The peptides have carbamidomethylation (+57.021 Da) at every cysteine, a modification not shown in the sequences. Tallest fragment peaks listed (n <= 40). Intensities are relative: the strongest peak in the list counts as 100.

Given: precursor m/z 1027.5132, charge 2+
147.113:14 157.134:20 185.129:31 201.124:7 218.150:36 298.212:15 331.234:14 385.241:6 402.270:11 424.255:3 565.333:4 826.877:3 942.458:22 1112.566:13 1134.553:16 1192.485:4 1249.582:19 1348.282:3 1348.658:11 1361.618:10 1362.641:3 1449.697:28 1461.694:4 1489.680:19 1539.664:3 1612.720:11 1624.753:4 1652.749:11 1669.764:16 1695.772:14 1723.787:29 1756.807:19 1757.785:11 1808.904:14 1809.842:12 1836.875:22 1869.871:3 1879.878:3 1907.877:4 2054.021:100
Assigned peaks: 147.113 y1 +K, 218.150 y2 +A, 331.234 y3 +I, 402.270 y4 +A, 565.333 y5 +Y, 1112.566 y10, 1249.582 y11 +D[Cation:Na], 1348.658 y12 +V, 1449.697 y13 +T, 1669.764 y15 +GY, 1756.807 y16 +S, 1869.871 y17 +L, 185.129 b2 +AL, 298.212 b3 +L, 385.241 b4 +S, 942.458 b9, 1361.618 b13, 1489.680 b14 +Q, 1652.749 b15 +Y, 1723.787 b16 +A, 1836.875 b17 +I, 201.124 y2-NH3, 826.877 y15-NH3^2, 424.255 b5-H2O, 157.134 a2, 1461.694 a14, 1624.753 a15, 2054.021 p
Proposed peptide: ALLSGYTVDGSFQQYAIAK + a sodium ion in place of a proton (+21.982 Da) (site open) (good)

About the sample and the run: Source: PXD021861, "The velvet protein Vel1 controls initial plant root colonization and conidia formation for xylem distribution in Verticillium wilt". The material is from Verticillium dahliae JR2. Digestion was done with trypsin. Spectrometer: Q Exactive HF. Charge deconvolution was applied to those fragments whose charge was readable.